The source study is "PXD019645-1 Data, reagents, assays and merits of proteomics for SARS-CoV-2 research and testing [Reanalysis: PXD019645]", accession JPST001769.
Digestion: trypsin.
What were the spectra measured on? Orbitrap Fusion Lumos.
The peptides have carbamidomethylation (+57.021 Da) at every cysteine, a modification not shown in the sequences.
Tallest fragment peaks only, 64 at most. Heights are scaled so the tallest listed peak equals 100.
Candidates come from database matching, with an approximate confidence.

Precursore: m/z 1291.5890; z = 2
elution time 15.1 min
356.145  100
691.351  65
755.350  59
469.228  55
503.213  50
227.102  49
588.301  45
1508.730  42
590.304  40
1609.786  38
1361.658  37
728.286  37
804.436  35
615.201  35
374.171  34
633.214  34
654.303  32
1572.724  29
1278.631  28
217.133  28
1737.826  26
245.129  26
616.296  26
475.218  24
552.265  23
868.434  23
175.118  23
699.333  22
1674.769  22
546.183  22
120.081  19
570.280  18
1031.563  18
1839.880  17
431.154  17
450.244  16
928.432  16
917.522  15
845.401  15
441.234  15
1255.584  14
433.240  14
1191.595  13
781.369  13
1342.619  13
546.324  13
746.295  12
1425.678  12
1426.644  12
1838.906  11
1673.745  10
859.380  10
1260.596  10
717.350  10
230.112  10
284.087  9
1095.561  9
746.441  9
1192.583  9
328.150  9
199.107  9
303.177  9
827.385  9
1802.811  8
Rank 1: FPEELTQTFM[+15.9949]SCNLITGM[+15.9949]FQR
Assignment confidence: 99%
Modified residues: oxidation on M10 and oxidation on M18 | Monoisotopic mass: 2581.1651 Da | Intensity explained: 61% | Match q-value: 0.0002
Fragment ions:
F immonium	120.081
y1+	175.118
a2+	217.133
b2+	245.129
y2+	303.177
int(PEE)	356.145
b3+	374.171
y3+	450.244
int(PEEL)	469.228
a4+	475.218
b4+	503.213
int(PEELT)	570.280
a5+	588.301
y5-CH4SO+	590.304
b5+	616.296
y5+	654.303
y6-CH4SO+	691.351
b6-H2O+	699.333
b6+	717.350
y6+	755.350
y7-CH4SO+	804.436
b7-H2O+	827.385
b7+	845.401
y7+	868.434
y8-CH4SO+	917.522
b8-H2O+	928.432
y9-CH4SO+	1031.563
y9+	1095.561
y10-CH4SO+	1191.595
y10+	1255.584
y11-CH4SO+	1278.631
y11+	1342.619
y13-CH4SO+	1572.724